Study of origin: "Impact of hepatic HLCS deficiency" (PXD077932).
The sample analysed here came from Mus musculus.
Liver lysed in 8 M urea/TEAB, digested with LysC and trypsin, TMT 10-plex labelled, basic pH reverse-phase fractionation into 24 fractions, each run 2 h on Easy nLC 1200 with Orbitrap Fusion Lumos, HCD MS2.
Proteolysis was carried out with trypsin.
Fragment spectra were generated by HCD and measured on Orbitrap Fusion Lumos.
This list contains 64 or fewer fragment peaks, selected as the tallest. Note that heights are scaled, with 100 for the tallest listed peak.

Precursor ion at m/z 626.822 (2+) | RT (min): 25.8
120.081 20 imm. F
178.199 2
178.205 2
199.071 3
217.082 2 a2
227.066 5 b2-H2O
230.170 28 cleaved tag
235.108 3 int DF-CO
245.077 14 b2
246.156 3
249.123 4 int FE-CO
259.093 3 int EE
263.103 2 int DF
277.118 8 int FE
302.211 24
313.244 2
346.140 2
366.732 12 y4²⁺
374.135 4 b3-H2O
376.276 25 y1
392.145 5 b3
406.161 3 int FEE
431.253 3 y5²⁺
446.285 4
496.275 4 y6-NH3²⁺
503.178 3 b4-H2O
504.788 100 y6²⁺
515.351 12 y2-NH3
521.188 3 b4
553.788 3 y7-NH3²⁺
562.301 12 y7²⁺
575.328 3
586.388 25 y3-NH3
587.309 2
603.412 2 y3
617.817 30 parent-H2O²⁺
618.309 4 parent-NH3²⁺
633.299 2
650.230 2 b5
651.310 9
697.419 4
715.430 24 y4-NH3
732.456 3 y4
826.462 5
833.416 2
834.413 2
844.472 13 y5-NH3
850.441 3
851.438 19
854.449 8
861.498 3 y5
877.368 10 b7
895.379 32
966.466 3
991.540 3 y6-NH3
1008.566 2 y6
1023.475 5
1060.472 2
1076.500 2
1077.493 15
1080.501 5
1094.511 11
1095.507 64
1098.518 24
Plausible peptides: {"EDFEEARK[TMT6plex]": "secure, 99%"}
Calculated monoisotopic mass: 1251.6298 Da | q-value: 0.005 | Order not fixed by the main ion series: A6-R7